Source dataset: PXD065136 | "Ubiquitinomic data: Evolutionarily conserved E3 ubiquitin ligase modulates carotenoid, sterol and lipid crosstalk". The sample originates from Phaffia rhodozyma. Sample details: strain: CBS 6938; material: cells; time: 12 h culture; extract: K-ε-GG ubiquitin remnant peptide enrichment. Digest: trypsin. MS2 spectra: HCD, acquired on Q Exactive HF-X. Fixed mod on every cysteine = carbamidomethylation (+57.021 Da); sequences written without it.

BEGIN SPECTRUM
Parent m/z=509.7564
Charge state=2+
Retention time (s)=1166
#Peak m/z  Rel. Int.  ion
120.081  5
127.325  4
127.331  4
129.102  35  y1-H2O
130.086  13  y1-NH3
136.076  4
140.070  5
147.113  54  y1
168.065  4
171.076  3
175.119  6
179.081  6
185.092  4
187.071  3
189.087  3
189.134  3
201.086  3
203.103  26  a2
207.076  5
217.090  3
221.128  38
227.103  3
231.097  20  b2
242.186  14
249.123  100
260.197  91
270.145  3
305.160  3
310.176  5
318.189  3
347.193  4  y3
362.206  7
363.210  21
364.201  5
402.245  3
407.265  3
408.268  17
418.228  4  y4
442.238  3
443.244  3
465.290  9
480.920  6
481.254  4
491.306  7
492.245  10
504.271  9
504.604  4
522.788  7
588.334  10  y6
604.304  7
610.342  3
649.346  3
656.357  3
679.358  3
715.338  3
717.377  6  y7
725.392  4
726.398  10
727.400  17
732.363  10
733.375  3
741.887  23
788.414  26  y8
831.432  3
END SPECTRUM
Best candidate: TEAEGLAAEK, secure, 99%
Modifications: none; Precursor mass error: +0.4 ppm; Share of listed intensity explained: 27%; Cleavages seen: 6 of 9; Protein's organism: Phaffia rhodozyma; Measured neutral mass: 1017.498 Da